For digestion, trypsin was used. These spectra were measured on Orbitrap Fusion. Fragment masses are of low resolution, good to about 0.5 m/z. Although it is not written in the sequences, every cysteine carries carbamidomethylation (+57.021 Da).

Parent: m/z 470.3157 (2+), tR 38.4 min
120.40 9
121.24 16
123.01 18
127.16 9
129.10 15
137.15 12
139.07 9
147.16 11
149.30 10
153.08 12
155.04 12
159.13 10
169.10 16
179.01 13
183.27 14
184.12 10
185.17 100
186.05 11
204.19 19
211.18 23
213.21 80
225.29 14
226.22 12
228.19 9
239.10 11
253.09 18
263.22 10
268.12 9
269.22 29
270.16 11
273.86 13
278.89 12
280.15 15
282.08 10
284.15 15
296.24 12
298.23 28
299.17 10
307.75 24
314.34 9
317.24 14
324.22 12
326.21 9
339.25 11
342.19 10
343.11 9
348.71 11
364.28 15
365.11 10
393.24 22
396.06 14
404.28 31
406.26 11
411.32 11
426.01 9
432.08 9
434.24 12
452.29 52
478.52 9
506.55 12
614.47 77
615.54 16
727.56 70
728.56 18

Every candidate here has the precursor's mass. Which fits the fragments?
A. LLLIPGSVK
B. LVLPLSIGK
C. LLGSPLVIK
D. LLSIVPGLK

Choice B, LVLPLSIGK. Per candidate, the matched b and y ions number 1 for A, 10 for B, 2 for C and 3 for D.

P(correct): 0.90
Other candidates: LVLPISIGK (confidence 0.05)
Marked peaks, assuming the first: a2 at 185.17, b2 at 213.21, y6 at 614.47, y7 at 727.56, y4 at 404.28, a3 at 298.23, y2 at 204.19, y7 isotope at 728.56, y6 isotope at 615.54, y1-H2O at 129.10, y3 at 317.24, y1 at 147.16, b3 at 326.21